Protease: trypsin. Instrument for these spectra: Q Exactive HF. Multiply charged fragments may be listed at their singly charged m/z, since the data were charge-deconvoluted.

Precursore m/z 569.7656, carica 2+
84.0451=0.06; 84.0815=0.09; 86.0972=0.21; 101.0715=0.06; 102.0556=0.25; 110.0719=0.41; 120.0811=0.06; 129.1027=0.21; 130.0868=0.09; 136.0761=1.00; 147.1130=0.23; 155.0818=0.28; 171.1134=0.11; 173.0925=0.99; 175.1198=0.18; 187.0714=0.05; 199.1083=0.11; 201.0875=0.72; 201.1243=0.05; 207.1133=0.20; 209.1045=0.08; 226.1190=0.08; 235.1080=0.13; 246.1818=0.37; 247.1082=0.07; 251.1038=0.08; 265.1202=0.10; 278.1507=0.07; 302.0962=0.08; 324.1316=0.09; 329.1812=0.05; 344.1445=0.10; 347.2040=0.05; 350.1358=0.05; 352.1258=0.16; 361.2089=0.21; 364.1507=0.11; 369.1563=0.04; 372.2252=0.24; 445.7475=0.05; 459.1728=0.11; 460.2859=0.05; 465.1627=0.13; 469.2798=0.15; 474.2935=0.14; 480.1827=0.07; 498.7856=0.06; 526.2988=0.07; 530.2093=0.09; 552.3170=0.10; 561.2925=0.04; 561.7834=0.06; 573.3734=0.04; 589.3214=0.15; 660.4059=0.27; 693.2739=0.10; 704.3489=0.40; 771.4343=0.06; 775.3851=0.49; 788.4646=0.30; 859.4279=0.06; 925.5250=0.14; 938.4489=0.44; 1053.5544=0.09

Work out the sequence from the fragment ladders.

A neutral mass of 1137.517 Da follows from the precursor at m/z 569.7656 with charge 2+.

Here is the y series, read from the C-terminus and starting from water plus a proton (19.018):
y1 147.1130: +128.0952 = K
y2 246.1818: +99.0688 = V
y3 361.2089: +115.0271 = D
y4 474.2935: +113.0846 = L/I
y5 589.3214: +115.0279 = D
y6 704.3489: +115.0275 = D
y7 775.3851: +71.0362 = A
y8 938.4489: +163.0638 = Y
Mass difference, last y ion to MH+: 200.08 = tentatively A + E, order unknown

With a proton (1.007) as the starting point, the b ladder from the N-terminus reads:
b2 201.0875: +200.0802 = tentatively A + E, order unknown
b3 364.1507: +163.0632 = Y

That gives [gap 200.0802]YADDLDVK; these steps do not settle the rest. I and L are not distinguished.

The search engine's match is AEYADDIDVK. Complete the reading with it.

200.0802: AE, 200.080 by calculation
Whole peptide: calculated 1137.519 Da, measured 1137.517.

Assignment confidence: 0.99
Fragment annotation: 84.0451: imm E-H2O, 84.0815: imm K-NH3, 86.0972: imm L/I, 102.0556: imm E, 129.1027: y1-H2O, 130.0868: y1-NH3, 136.0761: imm Y, 147.1130: y1, 173.0925: a2, 187.0714: int AD, 201.0875: b2, 207.1133: int YA-CO, 235.1080: int YA, 246.1818: y2, 344.1445: int DDI, 350.1358: int YAD, 361.2089: y3, 364.1507: b3, 459.1728: int DDID, 465.1627: int YADD, 474.2935: y4, 589.3214: y5, 704.3489: y6, 775.3851: y7, 938.4489: y8